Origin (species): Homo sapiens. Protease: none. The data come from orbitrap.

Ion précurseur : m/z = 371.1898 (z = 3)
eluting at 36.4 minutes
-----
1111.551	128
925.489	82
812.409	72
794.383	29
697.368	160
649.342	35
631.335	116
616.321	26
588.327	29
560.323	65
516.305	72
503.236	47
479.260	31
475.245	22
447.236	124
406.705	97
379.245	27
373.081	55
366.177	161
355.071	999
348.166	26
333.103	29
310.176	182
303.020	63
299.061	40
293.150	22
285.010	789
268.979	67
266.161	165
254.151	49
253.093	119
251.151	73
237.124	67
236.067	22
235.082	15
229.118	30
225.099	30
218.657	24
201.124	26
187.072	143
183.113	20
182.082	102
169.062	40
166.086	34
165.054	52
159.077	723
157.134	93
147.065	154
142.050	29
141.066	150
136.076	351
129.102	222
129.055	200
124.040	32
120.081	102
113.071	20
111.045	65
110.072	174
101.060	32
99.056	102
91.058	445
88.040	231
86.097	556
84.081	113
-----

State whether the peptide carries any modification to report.
The answer is no.

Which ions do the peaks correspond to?
ion	m/z
y(1) +Y	182.082
y(2) +K	310.176
y(3) +H	447.236
y(4) +I	560.323
y(6) +DH	812.409
y(6) 2+	406.705
y(7) +I	925.489
b(2) +DA	187.072
y(2)-NH3	293.150
b(2)-H2O	169.062
a(1)	88.040
a(2)	159.077
prec	1111.551
int(IDH)	366.177
int(IHK)	379.245
int(IDHI)	479.260
int(DHIH)	503.236
int(HIHK)	516.305
imm(K-NH3)	84.081
imm(L/I)	86.097
imm(H)	110.072
imm(Y)	136.076

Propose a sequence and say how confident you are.
DAIDHIHKY [very strong, 99%]

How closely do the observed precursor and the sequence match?
The mass error is +1.6 ppm, as the calculated m/z is 371.1892.

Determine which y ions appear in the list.
y1, y2, y3, y4, y6 and y7.